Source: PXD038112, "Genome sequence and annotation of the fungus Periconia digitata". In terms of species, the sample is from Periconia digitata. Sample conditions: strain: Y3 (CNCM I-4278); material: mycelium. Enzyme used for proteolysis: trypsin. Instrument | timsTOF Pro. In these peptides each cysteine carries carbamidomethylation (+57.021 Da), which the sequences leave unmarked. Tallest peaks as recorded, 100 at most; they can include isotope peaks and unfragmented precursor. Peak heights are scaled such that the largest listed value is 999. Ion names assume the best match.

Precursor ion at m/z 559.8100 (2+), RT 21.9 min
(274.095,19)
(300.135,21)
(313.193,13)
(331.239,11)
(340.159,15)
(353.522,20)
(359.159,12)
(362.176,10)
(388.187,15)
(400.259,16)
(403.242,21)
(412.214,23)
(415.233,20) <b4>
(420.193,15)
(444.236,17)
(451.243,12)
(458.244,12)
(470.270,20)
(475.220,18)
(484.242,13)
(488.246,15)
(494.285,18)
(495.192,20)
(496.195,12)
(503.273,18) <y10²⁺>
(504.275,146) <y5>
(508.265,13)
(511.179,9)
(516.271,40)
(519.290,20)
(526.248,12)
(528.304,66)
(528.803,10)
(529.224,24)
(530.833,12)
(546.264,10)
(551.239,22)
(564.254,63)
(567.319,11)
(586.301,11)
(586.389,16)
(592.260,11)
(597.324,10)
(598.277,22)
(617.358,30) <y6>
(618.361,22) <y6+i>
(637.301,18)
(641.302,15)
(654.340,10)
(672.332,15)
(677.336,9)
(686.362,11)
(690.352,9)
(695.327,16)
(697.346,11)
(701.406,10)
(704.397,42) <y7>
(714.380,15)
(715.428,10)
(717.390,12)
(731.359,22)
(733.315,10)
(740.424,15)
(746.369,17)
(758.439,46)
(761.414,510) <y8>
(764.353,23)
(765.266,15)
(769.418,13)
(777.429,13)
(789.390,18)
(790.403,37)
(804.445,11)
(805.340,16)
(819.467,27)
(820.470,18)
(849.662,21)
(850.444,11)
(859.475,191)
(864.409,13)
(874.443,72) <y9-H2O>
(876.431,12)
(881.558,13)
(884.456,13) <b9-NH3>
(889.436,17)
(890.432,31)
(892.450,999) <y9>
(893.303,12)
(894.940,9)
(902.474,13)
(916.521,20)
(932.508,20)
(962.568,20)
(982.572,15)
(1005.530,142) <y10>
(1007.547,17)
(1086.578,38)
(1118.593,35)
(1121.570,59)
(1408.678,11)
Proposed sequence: ILMGSITGQAK
Match probability: 0.99
Molecular formula: C48H87N13O15S
Calculated monoisotopic mass: 1117.6165 Da
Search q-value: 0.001
Protein: Uncharacterized protein (PDIGIT_LOCUS11645, A0A9W4UPB7)
Protein's organism: Periconia digitata
Neutral mass: 1117.605 Da